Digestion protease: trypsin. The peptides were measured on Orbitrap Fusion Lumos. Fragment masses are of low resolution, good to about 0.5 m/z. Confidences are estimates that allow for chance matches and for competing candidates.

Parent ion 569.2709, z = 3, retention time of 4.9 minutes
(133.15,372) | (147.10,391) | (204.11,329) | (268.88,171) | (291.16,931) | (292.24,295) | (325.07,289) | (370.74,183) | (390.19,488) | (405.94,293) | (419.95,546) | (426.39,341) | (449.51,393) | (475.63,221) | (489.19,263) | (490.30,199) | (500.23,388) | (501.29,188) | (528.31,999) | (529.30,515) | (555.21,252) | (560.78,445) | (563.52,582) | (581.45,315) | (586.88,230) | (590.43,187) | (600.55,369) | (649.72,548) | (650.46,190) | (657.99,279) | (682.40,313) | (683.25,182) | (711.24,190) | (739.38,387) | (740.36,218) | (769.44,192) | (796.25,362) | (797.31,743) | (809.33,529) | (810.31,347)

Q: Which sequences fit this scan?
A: LREEPGGGTC(cam)C(cam)VVSGK - 0.99

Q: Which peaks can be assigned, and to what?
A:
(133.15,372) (?) | (147.10,391) (y1) | (204.11,329) (y2) | (268.88,171) (?) | (291.16,931) (y3) | (292.24,295) (?) | (325.07,289) (y6^2+) | (370.74,183) (?) | (390.19,488) (y4) | (405.94,293) (?) | (419.95,546) (?) | (426.39,341) (?) | (449.51,393) (b9^2+) | (475.63,221) (?) | (489.19,263) (y5) | (490.30,199) (?) | (500.23,388) (?) | (501.29,188) (?) | (528.31,999) (b4) | (529.30,515) (?) | (555.21,252) (?) | (560.78,445) (?) | (563.52,582) (precursor-H2O^3+) | (581.45,315) (?) | (586.88,230) (?) | (590.43,187) (?) | (600.55,369) (?) | (649.72,548) (?) | (650.46,190) (?) | (657.99,279) (?) | (682.40,313) (b6) | (683.25,182) (b6 M+1) | (711.24,190) (?) | (739.38,387) (b7) | (740.36,218) (b7 M+1) | (769.44,192) (?) | (796.25,362) (?) | (797.31,743) (y15^2+) | (809.33,529) (y7) | (810.31,347) (y7 M+1)

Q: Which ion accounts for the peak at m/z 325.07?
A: Assignment for m/z 325.07: y6^2+, i.e. the last 6 residues (CVVSGK), charge 2+.

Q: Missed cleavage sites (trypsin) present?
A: 1: after R2.